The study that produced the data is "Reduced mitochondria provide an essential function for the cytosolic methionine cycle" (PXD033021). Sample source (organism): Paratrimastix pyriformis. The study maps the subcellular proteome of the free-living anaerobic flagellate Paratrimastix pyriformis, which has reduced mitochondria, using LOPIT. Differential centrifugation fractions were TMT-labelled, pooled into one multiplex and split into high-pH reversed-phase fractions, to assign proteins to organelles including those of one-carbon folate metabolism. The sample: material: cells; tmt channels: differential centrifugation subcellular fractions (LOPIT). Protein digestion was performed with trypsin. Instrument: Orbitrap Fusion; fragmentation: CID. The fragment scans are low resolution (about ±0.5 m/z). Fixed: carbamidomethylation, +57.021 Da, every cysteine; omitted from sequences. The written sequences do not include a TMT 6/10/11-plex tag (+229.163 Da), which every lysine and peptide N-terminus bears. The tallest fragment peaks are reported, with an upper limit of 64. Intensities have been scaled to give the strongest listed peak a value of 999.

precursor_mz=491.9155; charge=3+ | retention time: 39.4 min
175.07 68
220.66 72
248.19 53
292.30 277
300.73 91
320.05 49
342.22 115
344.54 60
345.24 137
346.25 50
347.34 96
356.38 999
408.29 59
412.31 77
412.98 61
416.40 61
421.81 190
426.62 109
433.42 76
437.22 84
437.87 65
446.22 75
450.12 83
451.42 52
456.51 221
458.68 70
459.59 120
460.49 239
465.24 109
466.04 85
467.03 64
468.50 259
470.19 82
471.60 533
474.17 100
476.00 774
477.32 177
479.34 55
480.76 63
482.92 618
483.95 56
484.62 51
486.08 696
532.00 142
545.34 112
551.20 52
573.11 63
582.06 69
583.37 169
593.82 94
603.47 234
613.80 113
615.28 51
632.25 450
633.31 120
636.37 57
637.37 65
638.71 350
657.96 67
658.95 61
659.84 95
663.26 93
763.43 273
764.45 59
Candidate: THDQMSEQLR - 99%
Theoretical neutral mass: 1472.7245 Da
Mass error: +0.1 ppm
Intensity explained: 39%
Measured neutral mass: 1472.725 Da
What each peak is:
175.07 → y1+
292.30 → b3++
356.38 → b4++
416.40 → y3+
421.81 → b5++
446.22 → y7++
456.51 → b6-H2O++
465.24 → b6++
486.08 → precursor-H2O+++
545.34 → y4+
583.37 → b3+
593.82 → b8++
632.25 → y5+
633.31 → y5+ isotope
763.43 → y6+
764.45 → y6+ isotope